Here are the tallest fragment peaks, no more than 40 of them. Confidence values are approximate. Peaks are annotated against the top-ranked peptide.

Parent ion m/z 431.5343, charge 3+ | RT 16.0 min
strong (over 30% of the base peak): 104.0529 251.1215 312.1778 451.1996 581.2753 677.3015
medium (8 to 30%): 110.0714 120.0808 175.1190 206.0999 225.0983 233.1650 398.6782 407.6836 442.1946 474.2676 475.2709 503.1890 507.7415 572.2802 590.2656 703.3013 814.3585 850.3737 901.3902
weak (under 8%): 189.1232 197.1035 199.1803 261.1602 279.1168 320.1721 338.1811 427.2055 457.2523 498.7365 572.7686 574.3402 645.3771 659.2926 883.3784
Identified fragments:
| m/z | ion |
|---|---|
| 175.1190 | y1 |
| 312.1778 | y2 |
| 427.2055 | y3 |
| 590.2656 | y4 |
| 677.3015 | y5 |
| 814.3585 | y6 |
| 407.6836 | y6++ |
| 901.3902 | y7 |
| 451.1996 | y7++ |
| 507.7415 | y8++ |
| 581.2753 | y9++ |
| 279.1168 | b2 |
| 659.2926 | y5-H2O |
| 398.6782 | y6-H2O++ |
| 883.3784 | y7-H2O |
| 442.1946 | y7-H2O++ |
| 498.7365 | y8-H2O++ |
| 251.1215 | a2 |
| 197.1035 | internal SH-CO |
| 225.0983 | internal SH |
| 233.1650 | internal FL-CO |
| 261.1602 | internal FL |
| 320.1721 | internal LSH-H2O |
| 338.1811 | internal LSH |
| 503.1890 | internal HSYD |
| 104.0529 | imm(M) |
| 110.0714 | imm(H) |
| 120.0808 | imm(F) |
Candidate: MFLSHSYDHR
Confidence: 99%
Mods: none; Monoisotopic mass: 1291.5768 Da; Mass error: +3.3 ppm; From protein: Dihydrolipoamide acetyltransferase component of pyruvate dehydrogenase complex (Celly_0487, F0R9Z3); Location: 411-420; Organism: Cellulophaga lytica; Precursor neutral mass: 1291.581 Da; Order not shown by the fragments: none

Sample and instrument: Species listed for the study: Cellulophaga lytica and Pseudosulfitobacter pseudonitzschiae. Proteins were proteolysed with trypsin. The mass spectrometer used was Orbitrap Exploris 480, with HCD as the fragmentation method.